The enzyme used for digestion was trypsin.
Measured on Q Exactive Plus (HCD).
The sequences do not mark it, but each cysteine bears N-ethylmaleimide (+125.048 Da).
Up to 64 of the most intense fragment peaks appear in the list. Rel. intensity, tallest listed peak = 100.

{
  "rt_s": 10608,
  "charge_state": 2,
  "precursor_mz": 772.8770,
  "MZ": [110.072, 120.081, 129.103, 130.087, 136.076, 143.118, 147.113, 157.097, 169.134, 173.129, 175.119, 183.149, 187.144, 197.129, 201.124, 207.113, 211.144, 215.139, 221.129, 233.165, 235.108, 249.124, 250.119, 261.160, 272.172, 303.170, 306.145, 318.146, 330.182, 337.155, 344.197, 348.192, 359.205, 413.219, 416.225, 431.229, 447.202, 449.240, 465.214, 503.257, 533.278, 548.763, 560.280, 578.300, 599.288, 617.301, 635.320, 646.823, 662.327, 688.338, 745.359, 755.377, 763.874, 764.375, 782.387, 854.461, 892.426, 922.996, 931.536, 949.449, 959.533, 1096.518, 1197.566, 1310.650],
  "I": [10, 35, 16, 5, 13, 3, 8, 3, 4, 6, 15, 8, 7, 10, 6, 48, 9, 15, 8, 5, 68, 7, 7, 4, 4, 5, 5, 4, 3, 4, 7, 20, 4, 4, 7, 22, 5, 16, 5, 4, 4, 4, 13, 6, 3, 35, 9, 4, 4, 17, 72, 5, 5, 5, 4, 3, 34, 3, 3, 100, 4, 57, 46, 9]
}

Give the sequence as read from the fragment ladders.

Precursor record: m/z 772.8770 | charge 2+ | neutral mass 1543.739 Da.

Reading from the C-terminal end, the y series starts at water plus a proton (19.018):
y1 175.119: +156.101 = R
y3 359.205: +184.086 = maybe P + S; order not shown
y4 416.225: +57.020 = G
y5 503.257: +87.032 = S
y6 560.280: +57.023 = G
y7 617.301: +57.021 = G
y8 688.338: +71.037 = A
y9 745.359: +57.021 = G
y10 892.426: +147.067 = F
y11 949.449: +57.023 = G
y12 1096.518: +147.069 = F
y13 1197.566: +101.048 = T
y14 1310.650: +113.084 = L/I
Going from the last y ion to the whole peptide (MH+): 234.10 = maybe A + Y, or F + S, or H + P; order not shown

b fragments, read from the N-terminus, starting with one proton (1.007):
b2 235.108: +234.101 = maybe A + Y, or F + S, or H + P; order not shown
b3 348.192: +113.084 = L/I
b4 449.240: +101.048 = T

The steps fix [gap 234.101]LTFGFGAGGSG[gap 184.086]R, where a mass stands for residues that they leave open. L = Leu or Ile.

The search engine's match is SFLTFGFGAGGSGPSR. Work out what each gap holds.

SF accounts for the 234.101 gap (calc. 234.100).
PS accounts for the 184.086 gap (calc. 184.085).
The peptide's calculated mass is 1543.742 Da.

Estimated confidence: 0.99
What each peak is: 949.449 -> y11; 745.359 -> y9; 235.108 -> b2; 1096.518 -> y12; 207.113 -> a2; 1197.566 -> y13; 617.301 -> y7; 120.081 -> F immonium; 892.426 -> y10; 431.229 -> b4-H2O; 348.192 -> b3; 688.338 -> y8; 449.240 -> b4; 215.139 -> int LT; 175.119 -> y1; 560.280 -> y6; 197.129 -> int LT-H2O; 1310.650 -> y14; 635.320 -> b6-H2O; 221.129 -> int TF-CO; 249.124 -> int TF; 416.225 -> y4; 187.144 -> int LT-CO; 578.300 -> b5-H2O; 764.375 -> precursor-H2O²⁺ 13C; 233.165 -> int FL-CO; 306.145 -> int TFG; 763.874 -> precursor-H2O²⁺; 503.257 -> y5; 261.160 -> int FL; 782.387 -> b7-H2O; 548.763 -> y12²⁺; 646.823 -> y14-H2O²⁺; 359.205 -> y3; 599.288 -> y13²⁺; 330.182 -> b3-H2O